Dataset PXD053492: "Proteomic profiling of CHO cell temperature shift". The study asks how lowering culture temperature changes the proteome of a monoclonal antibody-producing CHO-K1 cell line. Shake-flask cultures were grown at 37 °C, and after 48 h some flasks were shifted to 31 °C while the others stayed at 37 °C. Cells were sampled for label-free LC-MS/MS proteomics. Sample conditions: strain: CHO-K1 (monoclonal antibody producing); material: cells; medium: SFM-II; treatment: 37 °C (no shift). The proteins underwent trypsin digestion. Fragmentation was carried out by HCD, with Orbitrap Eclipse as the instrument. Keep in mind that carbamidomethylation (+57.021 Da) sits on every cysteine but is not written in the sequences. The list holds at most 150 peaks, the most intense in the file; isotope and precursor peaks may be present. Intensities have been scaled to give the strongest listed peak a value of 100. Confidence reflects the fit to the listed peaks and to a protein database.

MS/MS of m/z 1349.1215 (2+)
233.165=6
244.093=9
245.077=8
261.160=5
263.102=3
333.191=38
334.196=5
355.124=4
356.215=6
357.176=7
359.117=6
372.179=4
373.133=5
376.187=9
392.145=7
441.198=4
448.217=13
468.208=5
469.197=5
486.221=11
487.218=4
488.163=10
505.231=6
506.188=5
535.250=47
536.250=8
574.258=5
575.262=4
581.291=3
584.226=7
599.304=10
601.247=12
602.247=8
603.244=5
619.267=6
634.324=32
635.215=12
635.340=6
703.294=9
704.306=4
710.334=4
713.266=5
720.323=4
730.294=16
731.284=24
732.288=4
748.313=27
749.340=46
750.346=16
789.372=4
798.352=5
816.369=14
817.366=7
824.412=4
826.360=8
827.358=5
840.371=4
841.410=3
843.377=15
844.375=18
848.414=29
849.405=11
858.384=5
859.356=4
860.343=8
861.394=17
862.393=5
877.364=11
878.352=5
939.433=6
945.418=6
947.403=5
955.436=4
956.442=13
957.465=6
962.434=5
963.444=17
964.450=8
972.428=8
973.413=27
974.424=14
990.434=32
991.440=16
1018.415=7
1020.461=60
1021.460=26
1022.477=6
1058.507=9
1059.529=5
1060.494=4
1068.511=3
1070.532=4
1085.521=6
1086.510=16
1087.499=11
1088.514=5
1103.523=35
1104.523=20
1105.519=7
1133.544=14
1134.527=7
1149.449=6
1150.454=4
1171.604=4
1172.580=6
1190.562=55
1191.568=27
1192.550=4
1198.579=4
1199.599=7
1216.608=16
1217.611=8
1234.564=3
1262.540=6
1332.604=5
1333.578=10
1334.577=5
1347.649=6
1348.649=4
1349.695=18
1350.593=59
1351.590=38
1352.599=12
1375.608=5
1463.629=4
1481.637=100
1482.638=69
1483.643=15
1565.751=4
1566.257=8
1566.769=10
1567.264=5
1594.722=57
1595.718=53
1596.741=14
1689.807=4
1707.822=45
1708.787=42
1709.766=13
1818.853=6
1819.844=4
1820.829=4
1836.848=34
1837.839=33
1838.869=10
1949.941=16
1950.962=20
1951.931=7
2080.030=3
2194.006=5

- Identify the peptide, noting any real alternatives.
  IFDENELELLMCGLGDVDVSDWK
Certainty: 99%

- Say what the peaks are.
  233.165 -> a2; 244.093 -> internal EN; 245.077 -> internal DE; 261.160 -> b2; 263.102 -> internal FD; 333.191 -> y2; 334.196 -> y2 M+1; 355.124 -> internal ENE-H2O; 356.215 -> internal LEL; 357.176 -> internal NEL; 359.117 -> internal DEN; 372.179 -> internal ELE; 373.133 -> internal ENE; 376.187 -> b3; 392.145 -> internal FDE; 448.217 -> y3; 486.221 -> internal ENEL; 487.218 -> b4-H2O; 488.163 -> internal DENE; 505.231 -> b4; 506.188 -> internal FDEN; 535.250 -> y4; 536.250 -> y4 M+1; 619.267 -> b5; 634.324 -> y5; 720.323 -> a6; 730.294 -> b6-H2O; 731.284 -> b6-NH3; 732.288 -> b6-NH3 M+1; 748.313 -> b6; 749.340 -> y6; 750.346 -> y6 M+1; 843.377 -> b7-H2O; 844.375 -> b7-NH3; 848.414 -> y7; 861.394 -> b7; 862.393 -> b7 M+1; 945.418 -> y8-H2O; 963.444 -> y8; 964.450 -> y8 M+1; 972.428 -> b8-H2O; 973.413 -> b8-NH3; 974.424 -> b8-NH3 M+1; 990.434 -> b8; 991.440 -> b8 M+1; 1020.461 -> y9; 1021.460 -> y9 M+1; 1085.521 -> b9-H2O; 1086.510 -> b9-NH3; 1103.523 -> b9; 1104.523 -> b9 M+1; 1105.519 -> b9 M+2; 1133.544 -> y10; 1190.562 -> y11; 1191.568 -> y11 M+1; 1216.608 -> b10; 1217.611 -> b10 M+1; 1332.604 -> y12-H2O; 1333.578 -> y12-NH3; 1334.577 -> y12-NH3 M+1; 1463.629 -> y13-H2O; 1481.637 -> y13; 1482.638 -> y13 M+1; 1483.643 -> y13 M+2; 1594.722 -> y14; 1595.718 -> y14 M+1; 1689.807 -> y15-H2O; 1707.822 -> y15; 1818.853 -> y16-H2O; 1819.844 -> y16-H2O M+1; 1836.848 -> y16; 1837.839 -> y16 M+1; 1949.941 -> y17